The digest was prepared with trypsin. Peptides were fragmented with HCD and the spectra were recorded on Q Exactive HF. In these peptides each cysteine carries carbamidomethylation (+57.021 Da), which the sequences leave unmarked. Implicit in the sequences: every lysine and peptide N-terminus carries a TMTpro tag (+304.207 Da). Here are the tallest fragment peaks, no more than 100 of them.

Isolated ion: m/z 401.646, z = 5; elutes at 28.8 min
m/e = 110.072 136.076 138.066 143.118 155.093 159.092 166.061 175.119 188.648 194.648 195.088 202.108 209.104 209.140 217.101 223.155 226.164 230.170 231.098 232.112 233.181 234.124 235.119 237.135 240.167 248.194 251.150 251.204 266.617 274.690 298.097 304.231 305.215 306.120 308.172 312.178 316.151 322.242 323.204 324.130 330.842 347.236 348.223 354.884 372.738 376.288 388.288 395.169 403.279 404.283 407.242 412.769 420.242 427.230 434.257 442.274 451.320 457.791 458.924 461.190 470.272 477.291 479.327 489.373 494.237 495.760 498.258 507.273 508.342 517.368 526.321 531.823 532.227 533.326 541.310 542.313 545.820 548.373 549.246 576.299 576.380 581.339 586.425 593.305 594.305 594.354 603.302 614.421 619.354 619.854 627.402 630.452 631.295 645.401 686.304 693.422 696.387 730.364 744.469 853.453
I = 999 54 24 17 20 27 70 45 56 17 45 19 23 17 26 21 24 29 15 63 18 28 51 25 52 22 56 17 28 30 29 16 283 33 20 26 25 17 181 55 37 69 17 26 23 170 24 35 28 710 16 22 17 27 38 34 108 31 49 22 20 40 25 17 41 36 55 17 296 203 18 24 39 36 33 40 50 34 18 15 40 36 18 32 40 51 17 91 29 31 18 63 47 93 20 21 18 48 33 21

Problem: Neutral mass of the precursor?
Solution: The value is 2003.194 Da, the product of (m/z − 1.00728) and 5.

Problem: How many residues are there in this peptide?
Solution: Peptide length = 13 residues.

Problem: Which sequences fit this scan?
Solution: VILHGEHAVVHGK, probability 0.99

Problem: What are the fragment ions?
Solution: Imm-H (110.072); internal HG (195.088); internal HA (209.104); internal VH-CO (209.140); internal LH-CO (223.155); y1++ (226.164); internal VH (237.135); internal LH (251.150); tag ion (305.215); internal HGE-H2O (306.120); internal LHG (308.172); y3++ (323.204); internal HGE (324.130); y4++ (372.738); a1+ (376.288); internal GEHA (395.169); b1+ (404.283); internal HAVV (407.242); b5++ (412.769); y1+ (451.320); y6++ (457.791); y10+++ (458.924); internal HGEH (461.190); b6++ (477.291); a2+ (489.373); y2+ (508.342); b2+ (517.368); y7++ (526.321); b7++ (545.820); b8++ (581.339); y9++ (619.354); y9++ iso1 (619.854); b3+ (630.452); y3+ (645.401); y4+ (744.469)

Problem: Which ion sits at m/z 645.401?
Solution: Ion y3+ is the peak at m/z 645.401: the last 3 residues (HGK), charge 1+.

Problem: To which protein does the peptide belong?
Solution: Mevalonate kinase (MVK, Q03426), residues 14 to 26.